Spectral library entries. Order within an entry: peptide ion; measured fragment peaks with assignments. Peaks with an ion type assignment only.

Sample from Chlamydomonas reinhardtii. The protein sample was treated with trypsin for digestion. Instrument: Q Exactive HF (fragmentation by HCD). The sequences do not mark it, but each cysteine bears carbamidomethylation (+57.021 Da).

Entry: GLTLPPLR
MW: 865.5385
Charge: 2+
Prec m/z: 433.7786
#m/z|Abund|annotation
143.118|56|a2
158.092|11|y1-NH3
171.113|26|b2
175.119|28|y1
241.659|28|y4(2+)
254.150|42|b3-H2O
272.160|24|b3
385.252|15|b4
465.284|22|y4-NH3
482.310|100|y4
595.391|14|y5
696.438|25|y6
Certainty: fairly confident